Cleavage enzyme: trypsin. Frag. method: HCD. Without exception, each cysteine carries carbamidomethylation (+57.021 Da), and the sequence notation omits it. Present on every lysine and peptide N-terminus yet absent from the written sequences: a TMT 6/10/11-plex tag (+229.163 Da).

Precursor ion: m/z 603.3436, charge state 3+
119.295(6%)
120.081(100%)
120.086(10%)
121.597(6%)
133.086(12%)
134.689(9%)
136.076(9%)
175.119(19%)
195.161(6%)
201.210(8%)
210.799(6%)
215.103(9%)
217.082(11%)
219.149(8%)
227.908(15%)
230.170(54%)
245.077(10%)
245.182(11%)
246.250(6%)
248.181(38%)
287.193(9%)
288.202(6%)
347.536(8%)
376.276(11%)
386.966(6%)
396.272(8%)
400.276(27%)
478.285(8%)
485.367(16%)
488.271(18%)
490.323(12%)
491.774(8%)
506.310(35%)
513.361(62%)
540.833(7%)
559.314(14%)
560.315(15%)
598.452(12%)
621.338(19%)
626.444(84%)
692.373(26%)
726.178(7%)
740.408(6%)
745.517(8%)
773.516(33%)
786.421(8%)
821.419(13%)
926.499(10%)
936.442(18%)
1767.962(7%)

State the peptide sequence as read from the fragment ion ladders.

The precursor is at m/z 603.3436, its charge is 3+, and its neutral mass is 1807.009 Da.

y series | from C-terminus | start H2O + H+ (19.018):
y1 175.119: +156.101 = R
y2 288.202: +113.083 = L/I
y4 506.310: +218.108 = a gap, perhaps A + F
y5 621.338: +115.028 = D
y6 692.373: +71.035 = A
y7 821.419: +129.046 = E
y8 936.442: +115.023 = D
Gap from the last y ion to MH+: 871.57 = an unresolved gap

b ions in order from the N-terminus, measured from a proton (1.007):
b1 287.193: +286.186 = G with the terminal +229.16
b2 400.276: +113.083 = L/I
b3 513.361: +113.085 = L/I
b4 626.444: +113.083 = L/I
b5 773.516: +147.072 = F

The complement of y 936.442 lies 99.07 from b 773.516: V

Combined: GLLLFVDEAD<218.108>LR. These steps give only the mass of each gap. Any L could be I.

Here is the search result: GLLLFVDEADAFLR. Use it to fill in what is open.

AF weighs 218.106, for the gap of 218.108.
Peptide mass: 1807.008 Da (calculated).

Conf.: firm
Fragment ions: y1 +R at 175.119, y2 +L at 288.202, y4 +AF at 506.310, y5 +D at 621.338, y6 +A at 692.373, y7 +E at 821.419, y8 +D at 936.442, b1 +G at 287.193, b2 +L at 400.276, b3 +L at 513.361, b4 +L at 626.444, b5 +F at 773.516, a3 at 485.367, a4 at 598.452, a5 at 745.517, int(VD) at 215.103, int(DE-CO) at 217.082, int(DE) at 245.077, immonium F at 120.081, whole tag at 230.170